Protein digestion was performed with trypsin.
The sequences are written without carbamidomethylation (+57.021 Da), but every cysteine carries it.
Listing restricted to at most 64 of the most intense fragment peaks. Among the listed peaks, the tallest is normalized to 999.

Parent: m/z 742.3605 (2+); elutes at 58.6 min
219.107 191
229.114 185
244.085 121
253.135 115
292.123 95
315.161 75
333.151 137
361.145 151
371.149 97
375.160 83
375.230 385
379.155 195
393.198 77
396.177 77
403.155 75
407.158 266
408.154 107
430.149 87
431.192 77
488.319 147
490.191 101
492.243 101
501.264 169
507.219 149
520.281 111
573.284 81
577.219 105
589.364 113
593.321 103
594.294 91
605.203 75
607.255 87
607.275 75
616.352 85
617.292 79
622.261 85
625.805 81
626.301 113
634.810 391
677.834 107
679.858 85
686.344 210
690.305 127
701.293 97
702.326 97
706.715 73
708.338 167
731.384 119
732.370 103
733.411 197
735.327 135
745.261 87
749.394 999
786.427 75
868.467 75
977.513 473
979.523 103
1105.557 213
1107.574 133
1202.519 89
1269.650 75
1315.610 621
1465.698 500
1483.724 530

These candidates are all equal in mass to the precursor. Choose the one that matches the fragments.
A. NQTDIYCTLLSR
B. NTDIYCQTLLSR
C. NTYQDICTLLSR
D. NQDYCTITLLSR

Option C.

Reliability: confident, 99%
Explained peaks: [(375.230, "y3 +LSR"), (488.319, "y4 +L"), (589.364, "y5 +T"), (749.394, "y6 +C"), (977.513, "y8 +DI"), (1105.557, "y9 +Q"), (634.810, "y10^2 +Y"), (379.155, "b3 +NTY"), (507.219, "b4 +Q"), (735.327, "b6 +DI"), (731.384, "y6-H2O"), (732.370, "y6-NH3"), (625.805, "y10-H2O^2"), (626.301, "y10-NH3^2"), (361.145, "b3-H2O"), (490.191, "b4-NH3")]